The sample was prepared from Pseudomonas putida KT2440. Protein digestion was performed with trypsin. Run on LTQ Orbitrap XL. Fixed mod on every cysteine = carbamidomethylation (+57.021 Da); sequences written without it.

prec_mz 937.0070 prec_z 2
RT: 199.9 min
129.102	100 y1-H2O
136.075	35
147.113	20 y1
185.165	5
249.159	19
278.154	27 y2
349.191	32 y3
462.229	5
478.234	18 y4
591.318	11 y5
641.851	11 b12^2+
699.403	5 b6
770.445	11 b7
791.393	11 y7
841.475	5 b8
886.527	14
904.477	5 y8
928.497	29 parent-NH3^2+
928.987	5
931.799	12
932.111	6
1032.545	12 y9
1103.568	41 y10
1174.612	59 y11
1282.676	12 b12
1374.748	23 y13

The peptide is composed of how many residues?
17 residues long.

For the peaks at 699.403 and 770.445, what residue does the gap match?
Here the gap is 71.042, a match for alanine (A) with its residue mass of 71.037.

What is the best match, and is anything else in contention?
KLEQSLAAQLAELEAMK
Chance of being right: 99%

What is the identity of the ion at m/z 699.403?
Ion b6 is the peak at m/z 699.403: the first 6 residues (KLEQSL), charge 1+.

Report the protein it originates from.
Transcriptional regulator MvaT, P16 subunit (PP_3693, Q88GM8), residues 9 to 25.

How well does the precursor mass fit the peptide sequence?
Calc. m/z 937.0086, error -1.7 ppm.

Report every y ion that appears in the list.
y1, y2, y3, y4, y5, y7, y8, y9, y10, y11 and y13.